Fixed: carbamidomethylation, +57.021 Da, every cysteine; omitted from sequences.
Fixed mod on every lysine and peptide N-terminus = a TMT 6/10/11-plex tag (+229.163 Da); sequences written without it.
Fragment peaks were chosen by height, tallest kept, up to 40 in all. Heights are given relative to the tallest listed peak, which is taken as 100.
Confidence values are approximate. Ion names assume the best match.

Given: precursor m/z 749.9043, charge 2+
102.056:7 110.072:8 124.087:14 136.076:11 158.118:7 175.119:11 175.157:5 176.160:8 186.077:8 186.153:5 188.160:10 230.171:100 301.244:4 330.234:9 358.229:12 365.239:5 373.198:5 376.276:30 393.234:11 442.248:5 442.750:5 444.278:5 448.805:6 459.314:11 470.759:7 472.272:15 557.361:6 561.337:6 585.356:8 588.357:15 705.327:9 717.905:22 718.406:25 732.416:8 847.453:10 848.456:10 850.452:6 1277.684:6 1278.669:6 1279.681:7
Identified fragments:
y1	376.28
b1	358.23
b2	472.27
b3	585.36
b5	847.45
y2-CH4SO	459.31
y3-CH4SO	588.36
y5-CH4SO	850.45
a1	330.23
a2	444.28
a3	557.36
parent-CH4SO^2	717.91
immonium E	102.06
cleaved tag	230.17
parent-CH4SO^2 M+1	718.41
b5 M+1	848.46
Plausible peptides:
1. QNIFDEM[Oxidation]K (prob. 99%)
Mods: oxidation on M7
Monoisotopic mass: 1497.7903 Da
Precursor mass error: +2.5 ppm
Cleavages seen: 5 of 7
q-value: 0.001
Taxon: Mus musculus
Precursor neutral mass: 1497.794 Da

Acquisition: organism=Mus musculus. Conditions of this sample: strain: C57BL/6 background; material: tibialis anterior muscle; health: mixed: healthy and Duchenne muscular dystrophy models; time: 16 weeks of age; multiplexed genotypes: wild type, mdx, mdx52 (3 mice each); fraction: IEF fraction 43. The digest was prepared with trypsin. Which instrument and fragmentation? Q Exactive and HCD.